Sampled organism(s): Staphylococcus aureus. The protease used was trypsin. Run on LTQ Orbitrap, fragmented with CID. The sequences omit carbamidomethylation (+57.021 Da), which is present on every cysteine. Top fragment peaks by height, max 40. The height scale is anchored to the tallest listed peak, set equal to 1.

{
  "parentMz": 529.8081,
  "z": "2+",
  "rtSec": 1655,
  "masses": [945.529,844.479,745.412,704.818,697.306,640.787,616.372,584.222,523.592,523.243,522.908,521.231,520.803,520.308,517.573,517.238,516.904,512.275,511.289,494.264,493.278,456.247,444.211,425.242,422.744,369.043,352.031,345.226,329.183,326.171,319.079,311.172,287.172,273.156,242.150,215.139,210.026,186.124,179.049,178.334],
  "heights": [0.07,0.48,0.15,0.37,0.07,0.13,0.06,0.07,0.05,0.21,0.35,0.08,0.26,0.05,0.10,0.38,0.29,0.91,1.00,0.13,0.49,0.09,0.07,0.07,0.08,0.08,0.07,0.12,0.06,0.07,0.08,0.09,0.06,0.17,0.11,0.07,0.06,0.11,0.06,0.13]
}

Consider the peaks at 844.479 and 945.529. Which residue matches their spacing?
Gap 101.050: threonine (T), residue mass 101.048.

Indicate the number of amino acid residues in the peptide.
Residues: 9.

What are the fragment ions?
616.372: y5
745.412: y6
844.479: y7
422.744: y7++
945.529: y8
215.139: b2
425.242: b4-H2O
520.803: p-H2O++

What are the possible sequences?
ITVEQVIEK
How sure: very likely

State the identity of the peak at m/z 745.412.
What appears at m/z 745.412 is y6, namely the last 6 residues (EQVIEK), charge 1+.

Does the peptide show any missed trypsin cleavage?
Missed sites: 0.

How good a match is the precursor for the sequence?
The m/z should be 529.8082 in theory, so the error is -0.3 ppm.

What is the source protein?
5-oxoprolinase subunit PxpB (pxpB, A0A6B0CCL7), residues 113 to 121 (shared; other genes: 3).